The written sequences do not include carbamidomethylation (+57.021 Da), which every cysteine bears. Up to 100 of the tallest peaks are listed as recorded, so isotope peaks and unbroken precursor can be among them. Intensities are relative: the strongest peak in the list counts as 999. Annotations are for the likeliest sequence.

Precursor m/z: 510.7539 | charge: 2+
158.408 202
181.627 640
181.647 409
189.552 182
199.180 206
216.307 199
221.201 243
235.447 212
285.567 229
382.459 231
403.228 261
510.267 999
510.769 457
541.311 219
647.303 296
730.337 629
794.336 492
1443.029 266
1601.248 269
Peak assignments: {"403.228": "y3", "647.303": "y5", "794.336": "y6", "730.337": "y6-CH4SO", "199.180": "a2"}
Suggested sequence: LIM[+15.9949]EDIDR - 90%
Theoretical neutral mass: 1019.4957 Da; Intensity explained: 28%; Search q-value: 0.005; Taxon: Saccharomyces cerevisiae; Stretches of unproven order: E4-D5, I6-R8

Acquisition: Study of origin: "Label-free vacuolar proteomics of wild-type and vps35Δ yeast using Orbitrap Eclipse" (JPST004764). This one is from Saccharomyces cerevisiae. Digestion protease: trypsin. MS2 spectra: HCD, acquired on Orbitrap Eclipse.